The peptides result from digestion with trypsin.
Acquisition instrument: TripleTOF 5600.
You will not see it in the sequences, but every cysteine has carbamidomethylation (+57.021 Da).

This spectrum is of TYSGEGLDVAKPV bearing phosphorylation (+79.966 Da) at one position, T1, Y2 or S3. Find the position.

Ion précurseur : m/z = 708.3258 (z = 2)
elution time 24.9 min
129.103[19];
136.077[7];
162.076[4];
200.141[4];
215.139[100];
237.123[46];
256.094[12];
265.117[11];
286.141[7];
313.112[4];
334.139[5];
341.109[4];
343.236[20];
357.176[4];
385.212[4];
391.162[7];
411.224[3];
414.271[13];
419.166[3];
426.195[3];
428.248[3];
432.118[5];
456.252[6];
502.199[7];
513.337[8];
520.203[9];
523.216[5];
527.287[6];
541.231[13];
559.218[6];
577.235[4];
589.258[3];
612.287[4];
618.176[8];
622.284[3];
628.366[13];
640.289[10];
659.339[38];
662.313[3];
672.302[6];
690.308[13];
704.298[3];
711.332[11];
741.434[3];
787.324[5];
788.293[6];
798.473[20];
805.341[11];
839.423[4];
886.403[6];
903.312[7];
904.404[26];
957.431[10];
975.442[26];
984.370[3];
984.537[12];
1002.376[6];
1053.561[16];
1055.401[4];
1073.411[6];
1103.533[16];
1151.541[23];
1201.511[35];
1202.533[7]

Modification at S3 explains b2 at 265.117 and y11 at 1151.541; modification at Y2 does not. Agreement with b2 at 265.117 and y11 at 1151.541 is found for S3 but not for T1. Position of the modification: S3. Written out: TYS[+79.9663]GEGLDVAKPV.

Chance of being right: 99%
Ions assigned: 136.077 immonium Y, 200.141 int(AK), 215.139 y2, 237.123 a2, 265.117 b2, 286.141 int(GLD), 334.139 b3-98, 343.236 y3, 357.176 int(GEGL), 391.162 b4-98, 414.271 y4, 432.118 b3, 513.337 y5, 520.203 b5-98, 527.287 y11-98^2+, 577.235 b6-98, 618.176 b5, 628.366 y6, 659.339 p-98^2+, 690.308 b7-98, 788.293 b7, 798.473 y8, 805.341 b8-98, 903.312 b8, 904.404 b9-98, 975.442 b10-98, 984.370 b9-18, 984.537 y10, 1002.376 b9, 1053.561 y11-98, 1055.401 b10-18, 1073.411 b10, 1103.533 b11-98, 1151.541 y11, 1201.511 b11